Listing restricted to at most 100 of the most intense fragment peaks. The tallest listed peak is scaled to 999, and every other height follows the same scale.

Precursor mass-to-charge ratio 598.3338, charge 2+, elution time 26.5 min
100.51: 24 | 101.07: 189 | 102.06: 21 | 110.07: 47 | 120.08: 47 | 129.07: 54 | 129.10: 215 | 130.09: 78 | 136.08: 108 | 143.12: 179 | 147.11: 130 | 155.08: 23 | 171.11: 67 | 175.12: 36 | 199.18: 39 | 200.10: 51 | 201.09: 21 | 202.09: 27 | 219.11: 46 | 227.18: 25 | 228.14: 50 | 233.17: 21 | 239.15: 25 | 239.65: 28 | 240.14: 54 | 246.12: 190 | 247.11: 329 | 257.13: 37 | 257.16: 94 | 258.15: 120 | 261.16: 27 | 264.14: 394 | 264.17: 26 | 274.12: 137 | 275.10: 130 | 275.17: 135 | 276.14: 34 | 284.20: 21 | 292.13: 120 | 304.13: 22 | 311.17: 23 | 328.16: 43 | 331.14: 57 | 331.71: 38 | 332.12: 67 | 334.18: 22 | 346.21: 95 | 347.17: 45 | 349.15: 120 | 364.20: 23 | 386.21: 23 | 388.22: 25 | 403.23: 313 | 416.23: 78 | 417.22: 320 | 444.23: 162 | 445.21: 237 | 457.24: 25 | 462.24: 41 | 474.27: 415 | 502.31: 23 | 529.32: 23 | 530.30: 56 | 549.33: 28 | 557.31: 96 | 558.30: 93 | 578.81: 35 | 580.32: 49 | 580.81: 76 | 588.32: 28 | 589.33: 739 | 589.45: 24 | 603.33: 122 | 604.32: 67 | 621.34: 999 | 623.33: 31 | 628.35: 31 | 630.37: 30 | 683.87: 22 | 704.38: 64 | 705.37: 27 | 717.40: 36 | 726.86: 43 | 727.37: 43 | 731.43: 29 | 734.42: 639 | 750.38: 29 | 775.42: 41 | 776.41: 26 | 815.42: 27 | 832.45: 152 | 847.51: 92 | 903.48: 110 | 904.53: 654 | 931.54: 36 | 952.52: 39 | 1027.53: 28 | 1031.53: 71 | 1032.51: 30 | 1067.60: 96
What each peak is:
m/z 101.07: a1
m/z 120.08: imm(F)
m/z 129.07: int. AG
m/z 129.10: y1-H2O
m/z 130.09: y1-NH3
m/z 136.08: imm(Y)
m/z 143.12: int. GL-CO
m/z 147.11: y1
m/z 171.11: int. GL
m/z 199.18: int. LI-CO
m/z 200.10: int. AQ
m/z 219.11: int. FA
m/z 227.18: int. LI
m/z 233.17: int. IF-CO
m/z 257.13: int. GAQ
m/z 257.16: y2-H2O
m/z 258.15: y2-NH3
m/z 261.16: int. IF
m/z 264.14: a2
m/z 274.12: b2-H2O
m/z 275.10: b2-NH3
m/z 275.17: y2
m/z 276.14: int. FAG
m/z 284.20: int. GLI
m/z 292.13: b2
m/z 311.17: y6++
m/z 328.16: int. AGAQ
m/z 331.14: b3-H2O
m/z 332.12: b3-NH3
m/z 334.18: int. YGL
m/z 346.21: y3
m/z 347.17: int. FAGA
m/z 349.15: b3
m/z 386.21: y4-NH3
m/z 403.23: y4
m/z 444.23: b4-H2O
m/z 445.21: b4-NH3
m/z 457.24: y5-NH3
m/z 462.24: b4
m/z 474.27: y5
m/z 557.31: b5-H2O
m/z 558.30: b5-NH3
m/z 589.33: p-H2O++
m/z 621.34: y6
m/z 704.38: b6-H2O
m/z 705.37: b6-NH3
m/z 717.40: y7-NH3
m/z 734.42: y7
m/z 775.42: b7-H2O
m/z 832.45: b8-H2O
m/z 847.51: y8
m/z 903.48: b9-H2O
m/z 904.53: y9
m/z 1031.53: b10-H2O
m/z 1032.51: b10-NH3
m/z 1067.60: y10
What it could be:
* QYGLIFAGAQK (0.99)
Mods: none; Elemental formula: C56H86N14O15; Precursor mass error: +11.1 ppm; Intensity explained: 78%; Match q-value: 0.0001; Protein's organism: Acididesulfobacillus acetoxydans; Observed mass: 1194.653 Da

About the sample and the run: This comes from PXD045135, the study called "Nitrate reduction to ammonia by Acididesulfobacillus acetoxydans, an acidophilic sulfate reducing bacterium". Taxon: Acididesulfobacillus acetoxydans. Experimental condition: strain: DSM 29876; material: cells; medium: anoxic basal medium with glycerol and yeast extract; time: mid-exponential phase; treatment: sulfate as electron acceptor (20 mM sulfate). Proteolysis: trypsin. Run on Orbitrap Exploris 480, fragmented with HCD.